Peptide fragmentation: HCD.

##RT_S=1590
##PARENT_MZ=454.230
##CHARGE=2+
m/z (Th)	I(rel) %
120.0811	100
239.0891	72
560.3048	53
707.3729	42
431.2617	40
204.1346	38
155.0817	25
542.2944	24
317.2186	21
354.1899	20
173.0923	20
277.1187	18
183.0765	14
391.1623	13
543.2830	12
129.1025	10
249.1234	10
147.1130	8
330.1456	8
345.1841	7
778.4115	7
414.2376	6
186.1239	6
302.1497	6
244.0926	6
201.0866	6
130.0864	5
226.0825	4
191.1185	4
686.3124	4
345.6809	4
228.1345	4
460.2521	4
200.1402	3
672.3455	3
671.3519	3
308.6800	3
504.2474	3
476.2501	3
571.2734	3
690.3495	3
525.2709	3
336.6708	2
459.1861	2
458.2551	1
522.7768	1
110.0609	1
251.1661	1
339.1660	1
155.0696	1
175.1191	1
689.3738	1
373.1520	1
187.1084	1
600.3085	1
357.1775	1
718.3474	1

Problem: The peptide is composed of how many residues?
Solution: Peptide length = 8 residues.

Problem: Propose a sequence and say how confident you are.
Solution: EAFENLGK (confidence 0.99)

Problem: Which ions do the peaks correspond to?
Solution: 120.08 -> imm F | 129.10 -> y1-18 | 130.09 -> y1-17 | 147.11 -> y1 | 173.09 -> a2 | 183.08 -> b2-18 | 186.12 -> y2-18 | 187.11 -> y2-17 | 200.14 -> internal NL-28 | 201.09 -> b2 | 204.13 -> y2 | 226.08 -> internal EN-18 | 228.13 -> internal NL | 244.09 -> internal EN | 249.12 -> internal FE-28 | 277.12 -> internal FE | 317.22 -> y3 | 330.15 -> b3-18 | 339.17 -> internal ENL-18 | 345.18 -> y6-18(2+) | 345.68 -> y6-17(2+) | 354.19 -> y6(2+) | 357.18 -> internal ENL | 373.15 -> internal FEN-18 | 391.16 -> internal FEN | 414.24 -> y4-17 | 431.26 -> y4 | 459.19 -> b4-18 | 504.25 -> internal FENL | 542.29 -> y5-18 | 543.28 -> y5-17 | 560.30 -> y5 | 686.31 -> b6-18 | 690.35 -> y6-17 | 707.37 -> y6 | 778.41 -> y7

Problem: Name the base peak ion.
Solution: The annotation at m/z 120.0811 is imm F, which stands for the immonium ion of phenylalanine.

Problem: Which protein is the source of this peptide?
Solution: Holliday junction recognition protein (HJURP, Q8NCD3), residues 499 to 506.

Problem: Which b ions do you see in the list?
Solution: b2.